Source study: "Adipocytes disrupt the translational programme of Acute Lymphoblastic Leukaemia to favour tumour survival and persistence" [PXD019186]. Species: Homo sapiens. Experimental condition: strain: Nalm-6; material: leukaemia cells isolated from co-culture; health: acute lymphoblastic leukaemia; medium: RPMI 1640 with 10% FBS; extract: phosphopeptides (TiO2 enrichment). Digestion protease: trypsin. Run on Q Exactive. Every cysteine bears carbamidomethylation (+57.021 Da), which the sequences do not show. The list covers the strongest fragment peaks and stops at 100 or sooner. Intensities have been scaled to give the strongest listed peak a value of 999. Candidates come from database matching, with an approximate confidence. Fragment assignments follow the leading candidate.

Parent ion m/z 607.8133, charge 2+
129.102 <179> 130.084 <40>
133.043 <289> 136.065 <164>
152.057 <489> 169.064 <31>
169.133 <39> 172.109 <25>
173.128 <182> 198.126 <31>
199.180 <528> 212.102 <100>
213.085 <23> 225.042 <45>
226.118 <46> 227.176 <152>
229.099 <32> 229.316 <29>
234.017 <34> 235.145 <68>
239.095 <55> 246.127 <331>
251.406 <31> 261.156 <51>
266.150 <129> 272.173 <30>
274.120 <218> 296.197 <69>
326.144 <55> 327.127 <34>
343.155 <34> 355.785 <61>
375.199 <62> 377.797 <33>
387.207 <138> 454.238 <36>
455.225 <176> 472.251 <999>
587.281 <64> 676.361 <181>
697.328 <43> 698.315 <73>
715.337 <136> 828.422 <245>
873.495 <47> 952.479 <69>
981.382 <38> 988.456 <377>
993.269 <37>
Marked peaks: 129.102 y1-H2O, 130.084 y1-NH3, 133.043 immonium C(cam), 199.180 a2, 212.102 int. PN, 213.085 int. DP, 227.176 b2, 246.127 int. LC-CO, 261.156 y2, 274.120 int. LC, 326.144 int. PNN, 375.199 y3, 387.207 b3, 455.225 y4-NH3, 472.251 y4, 587.281 y5, 697.328 y6-H2O, 698.315 y6-NH3, 715.337 y6, 828.422 y7, 988.456 y8
Possible identities: {"LLCLQDPNNK": "confident"}
Mods: only the fixed ones | Chemical formula: C51H87N15O17S | Matched intensity: 67% | Backbone bonds with an ion: 7 of 9 | Species: Homo sapiens | Neutral mass: 1213.612 Da